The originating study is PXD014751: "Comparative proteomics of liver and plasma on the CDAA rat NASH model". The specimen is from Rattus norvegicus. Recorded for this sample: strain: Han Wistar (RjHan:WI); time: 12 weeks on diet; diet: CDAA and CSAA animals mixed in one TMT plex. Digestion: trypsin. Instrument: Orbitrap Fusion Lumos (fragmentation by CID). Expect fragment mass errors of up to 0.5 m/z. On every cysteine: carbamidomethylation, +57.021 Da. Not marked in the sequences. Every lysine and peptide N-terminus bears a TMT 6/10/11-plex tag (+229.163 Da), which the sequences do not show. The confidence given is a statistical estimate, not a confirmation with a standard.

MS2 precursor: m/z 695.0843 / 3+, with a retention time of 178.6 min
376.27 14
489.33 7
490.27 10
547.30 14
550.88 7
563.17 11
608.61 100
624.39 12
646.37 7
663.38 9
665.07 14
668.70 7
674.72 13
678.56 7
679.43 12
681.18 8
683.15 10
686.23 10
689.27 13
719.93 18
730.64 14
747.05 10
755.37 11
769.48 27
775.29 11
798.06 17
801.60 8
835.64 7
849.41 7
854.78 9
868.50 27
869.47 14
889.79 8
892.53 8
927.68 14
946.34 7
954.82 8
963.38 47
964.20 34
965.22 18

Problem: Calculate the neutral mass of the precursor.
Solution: Take the m/z, subtract 1.00728, multiply what remains by 3, and you get 2082.231 Da.

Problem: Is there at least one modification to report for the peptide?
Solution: Negative.

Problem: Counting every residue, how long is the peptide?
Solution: It contains 12 residues.

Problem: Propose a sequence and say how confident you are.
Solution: ALSLKEDLMFTK [99%]

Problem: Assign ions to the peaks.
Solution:
b7++ 608.61
y5+ 868.50
y5+ 13C 869.47
b9++ 730.64
b8++ 665.07
y1+ 376.27
p-H2O+++ 689.27
y3+ 624.39
y4+ 755.37
b11++ 854.78
b6++ 550.88
y10++ 835.64

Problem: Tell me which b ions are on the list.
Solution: b6, b7, b8, b9 and b11.

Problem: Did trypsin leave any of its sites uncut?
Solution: The count is 1, after K5.

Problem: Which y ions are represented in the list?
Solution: y1, y3, y4, y5 and y10.